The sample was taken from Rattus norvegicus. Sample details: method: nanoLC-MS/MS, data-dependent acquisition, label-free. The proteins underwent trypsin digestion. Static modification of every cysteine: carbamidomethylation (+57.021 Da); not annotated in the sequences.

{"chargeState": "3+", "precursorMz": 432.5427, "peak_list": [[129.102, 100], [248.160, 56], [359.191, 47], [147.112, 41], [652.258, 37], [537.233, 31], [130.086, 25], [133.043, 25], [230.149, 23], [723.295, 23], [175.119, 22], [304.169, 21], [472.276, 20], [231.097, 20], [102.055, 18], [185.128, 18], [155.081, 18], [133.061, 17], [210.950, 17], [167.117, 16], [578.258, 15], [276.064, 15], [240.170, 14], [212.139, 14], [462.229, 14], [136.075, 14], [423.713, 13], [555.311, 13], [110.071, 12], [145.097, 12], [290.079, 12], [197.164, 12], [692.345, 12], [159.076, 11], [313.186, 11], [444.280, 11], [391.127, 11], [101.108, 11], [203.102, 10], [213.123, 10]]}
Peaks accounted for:
ion	m/z
y(1)	147.11
y(2)	248.16
y(4)	537.23
y(5)	652.26
y(6)	723.30
b(2)	230.15
b(3)	359.19
b(4)	472.28
y(1)-H2O	129.10
y(1)-NH3	130.09
b(2)-H2O	212.14
b(2)-NH3	213.12
b(5)-H2O	555.31
a(1)	101.11
a(4)	444.28
internal TE-CO	203.10
internal TE	231.10
internal DC	276.06
internal CE	290.08
internal CET	391.13
imm(E)	102.06
imm(C(cam))	133.04
Assignment: KTELTADCETK
Assignment confidence: secure, 99%
Other contenders: none found
Modifications: only the fixed ones
Formula: C52H90N14O22S
Mass error: -0.9 ppm
Intensity explained: 68%
Backbone bonds with an ion: 8 of 10
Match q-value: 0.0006
Observed mass: 1294.606 Da
Cleavage: one end was not made by the enzyme